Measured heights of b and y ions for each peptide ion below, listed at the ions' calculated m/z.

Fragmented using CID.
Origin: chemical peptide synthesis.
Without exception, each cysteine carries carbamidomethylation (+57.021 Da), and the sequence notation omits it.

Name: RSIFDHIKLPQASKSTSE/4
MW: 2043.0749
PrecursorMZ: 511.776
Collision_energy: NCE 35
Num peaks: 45
148.060 4 y1
235.092 9 y2
319.653 1 y6^2
355.172 5 y7^2
357.224 9 b3
370.885 1 b9^3
378.693 59 b6^2
403.236 25 b10^3
419.201 4 y8^2
423.172 8 y4
435.235 20 b7^2
445.923 55 b11^3
467.727 16 y9^2
469.602 49 b12^3
475.928 86 y13^3
499.283 60 b8^2
504.293 8 b4
524.269 3 y10^2
541.311 10 b14^3
551.267 11 y5
555.825 26 b9^2
563.293 5 y15^3
570.321 14 b15^3
588.317 34 y11^2
600.988 2 y16^3
604.351 27 b10^2
619.320 58 b5
629.999 2 y17^3
633.015 100 b17^3
638.299 49 y6
644.859 48 y12^2
668.380 16 b11^2
703.899 14 b12^2
709.336 69 y7
713.388 10 y13^2
747.415 9 b13^2
756.379 19 b6
770.902 6 y14^2
811.462 1 b14^2
837.395 4 y8
854.978 2 b15^2
869.463 6 b7
900.978 1 y16^2
934.448 5 y9
1047.532 2 y10

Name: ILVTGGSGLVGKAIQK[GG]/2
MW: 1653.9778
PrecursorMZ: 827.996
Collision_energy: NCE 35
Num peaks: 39
261.156 22 y1
326.244 5 b3
389.214 23 y2
427.292 5 b4
484.313 4 b5
485.806 2 y8^2
502.298 10 y3
514.317 2 y9^2
541.334 6 b6
541.832 2 b12^2
557.833 3 y10^2
573.336 17 y4
577.351 3 b13^2
586.343 5 y11^2
614.854 6 y12^2
628.366 5 b7
633.893 2 b14^2
665.378 30 y13^2
685.388 8 b8
697.922 6 b15^2
701.430 11 y5
714.912 35 y14^2
758.452 100 y6
771.454 74 y15^2
798.472 27 b9
857.520 41 y7
897.540 27 b10
954.562 6 b11
970.604 14 y8
1027.626 29 y9
1082.657 12 b12
1114.658 19 y10
1153.694 24 b13
1171.679 18 y11
1228.701 20 y12
1266.778 69 b14
1329.749 16 y13
1394.837 51 b15
1428.817 3 y14

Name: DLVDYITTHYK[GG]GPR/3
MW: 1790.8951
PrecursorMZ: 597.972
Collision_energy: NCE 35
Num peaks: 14
229.118 10 b2
328.187 5 b3
329.193 5 y3
436.230 3 y6^2
443.214 3 b4
486.754 4 y7^2
537.278 8 y8^2
571.331 4 y4
606.277 1 b5
675.352 17 y10^2
719.361 3 b6
732.865 82 y11^2
734.394 2 y5
782.399 100 y12^2

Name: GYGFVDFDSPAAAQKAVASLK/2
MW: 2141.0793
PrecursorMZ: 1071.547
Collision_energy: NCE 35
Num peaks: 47
347.229 6 y3
418.266 14 y4
425.182 5 b4
493.803 5 y10^2
517.334 7 y5
524.250 8 b5
529.322 1 y11^2
577.848 5 y12^2
588.372 12 y6
621.364 16 y13^2
639.277 9 b6
678.878 3 y14^2
716.466 11 y7
752.412 21 y15^2
777.865 1 b15^2
786.346 14 b7
809.925 16 y16^2
813.383 3 b16^2
844.525 13 y8
859.460 33 y17^2
862.918 3 b17^2
898.436 4 b18^2
901.373 27 b8
915.562 24 y9
932.994 14 y18^2
941.952 5 b19^2
961.505 38 y19^2
986.599 22 y10
988.405 14 b9
998.494 7 b20^2
1043.036 8 y20^2
1057.636 8 y11
1154.689 88 y12
1156.495 17 b11
1227.532 9 b12
1241.721 100 y13
1298.569 7 b13
1356.748 44 y14
1426.627 6 b14
1503.817 35 y15
1554.722 4 b15
1618.844 26 y16
1625.759 6 b16
1717.912 8 y17
1724.828 15 b17
1795.865 8 b18
1882.897 2 b19

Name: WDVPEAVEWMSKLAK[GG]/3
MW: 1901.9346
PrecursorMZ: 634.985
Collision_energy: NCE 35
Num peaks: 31
261.156 60 y1
287.190 1 y4^2
302.114 43 b2
330.706 2 y5^2
332.193 21 y2
396.226 7 y6^2
401.182 21 b3
445.277 20 y3
489.265 27 y7^2
498.235 2 b4
553.787 8 y8^2
573.372 15 y4
603.321 13 y9^2
627.277 3 b5
660.404 53 y5
698.314 10 b6
703.361 4 y11^2
729.840 5 b12^2
751.887 99 y12^2
786.382 7 b13^2
791.444 32 y6
797.383 12 b7
801.421 100 y13^2
821.900 16 b14^2
858.935 42 y14^2
926.425 15 b8
977.524 14 y7
1106.566 3 y8
1112.505 9 b9
1243.545 5 b10
1458.672 1 b12

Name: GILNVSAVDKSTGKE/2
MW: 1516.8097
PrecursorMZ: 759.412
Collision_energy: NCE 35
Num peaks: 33
276.155 2 y2
284.197 3 b3
333.177 4 y3
398.240 5 b4
432.227 1 y8^2
434.225 5 y4
467.746 3 y9^2
497.308 17 b5
499.287 5 b10^2
511.262 3 y10^2
521.257 14 y5
560.796 4 y11^2
584.340 9 b6
593.327 2 b12^2
617.817 24 y12^2
621.838 4 b13^2
649.352 33 y6
655.377 8 b7
674.359 48 y13^2
685.886 20 b14^2
730.901 6 y14^2
764.378 3 y7
863.447 24 y8
869.473 11 b9
934.484 24 y9
997.568 4 b10
1021.516 100 y10
1084.600 9 b11
1120.584 17 y11
1185.647 11 b12
1234.627 13 y12
1242.669 11 b13
1347.711 3 y13

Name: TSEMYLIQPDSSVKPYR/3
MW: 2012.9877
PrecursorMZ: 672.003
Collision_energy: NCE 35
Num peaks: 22
318.130 9 b3
418.735 4 y7^2
435.235 3 y3
449.170 10 b4
476.248 1 y8^2
524.775 73 y9^2
563.330 2 y4
588.804 100 y10^2
612.233 16 b5
645.346 75 y11^2
662.398 2 y5
701.888 83 y12^2
725.317 21 b6
783.420 86 y13^2
836.462 1 y7
838.401 21 b7
838.914 9 b15^2
848.940 86 y14^2
913.461 68 y15^2
956.977 3 y16^2
966.460 9 b8
1048.542 5 y9

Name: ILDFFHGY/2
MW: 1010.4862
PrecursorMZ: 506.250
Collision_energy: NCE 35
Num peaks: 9
227.175 26 b2
342.202 7 b3
376.162 3 y3
489.271 3 b4
523.230 6 y4
670.298 10 y5
773.398 1 b6
785.325 100 y6
898.409 8 y7